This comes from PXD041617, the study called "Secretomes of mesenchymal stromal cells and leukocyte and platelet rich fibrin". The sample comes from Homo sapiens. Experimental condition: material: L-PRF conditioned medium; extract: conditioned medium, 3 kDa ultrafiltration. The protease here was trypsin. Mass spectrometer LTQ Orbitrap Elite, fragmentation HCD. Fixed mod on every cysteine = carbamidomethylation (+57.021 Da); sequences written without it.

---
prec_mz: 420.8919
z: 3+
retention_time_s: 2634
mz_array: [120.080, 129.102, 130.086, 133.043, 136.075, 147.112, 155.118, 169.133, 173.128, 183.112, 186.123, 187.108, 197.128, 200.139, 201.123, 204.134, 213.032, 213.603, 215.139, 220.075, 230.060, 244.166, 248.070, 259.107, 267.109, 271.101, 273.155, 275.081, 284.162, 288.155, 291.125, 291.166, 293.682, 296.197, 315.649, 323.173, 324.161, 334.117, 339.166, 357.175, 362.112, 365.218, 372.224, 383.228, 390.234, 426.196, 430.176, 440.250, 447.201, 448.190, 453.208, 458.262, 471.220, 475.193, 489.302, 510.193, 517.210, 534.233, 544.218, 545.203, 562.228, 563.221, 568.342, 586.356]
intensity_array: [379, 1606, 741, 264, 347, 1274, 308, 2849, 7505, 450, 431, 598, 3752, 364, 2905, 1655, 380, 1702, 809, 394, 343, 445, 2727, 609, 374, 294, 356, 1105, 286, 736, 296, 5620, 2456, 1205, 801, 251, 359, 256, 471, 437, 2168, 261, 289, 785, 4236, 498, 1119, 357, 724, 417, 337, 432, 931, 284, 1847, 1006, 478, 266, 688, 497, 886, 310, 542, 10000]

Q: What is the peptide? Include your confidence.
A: TVSCNIPVVSGK
Confidence in the match: very high

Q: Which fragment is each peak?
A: 147.11: y1, 204.13: y2, 291.17: y3, 390.23: y4, 489.30: y5, 586.36: y6, 293.68: y6^2, 201.12: b2, 288.16: b3, 448.19: b4, 562.23: b5, 129.10: y1-H2O, 130.09: y1-NH3, 186.12: y2-H2O, 187.11: y2-NH3, 273.16: y3-H2O, 372.22: y4-H2O, 568.34: y6-H2O, 183.11: b2-H2O, 430.18: b4-H2O, 544.22: b5-H2O, 545.20: b5-NH3, 173.13: a2, 534.23: a5, 169.13: int PV-CO, 197.13: int PV, 220.08: int SC-CO, 230.06: int SC-H2O, 248.07: int SC, 275.08: int CN, 296.20: int PVV, 362.11: int SCN, 383.23: int PVVS, 440.25: int PVVSG, 475.19: int SCNI, 133.04: immonium C(cam)

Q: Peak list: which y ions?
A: y1, y2, y3, y4, y5 and y6.

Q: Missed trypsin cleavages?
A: It has none.

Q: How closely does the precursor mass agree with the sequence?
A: With a calculated m/z of 420.8921, the error comes to -0.4 ppm.

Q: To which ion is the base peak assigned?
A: Identity of m/z 586.356: y6 - the last 6 residues (PVVSGK), charge 1+.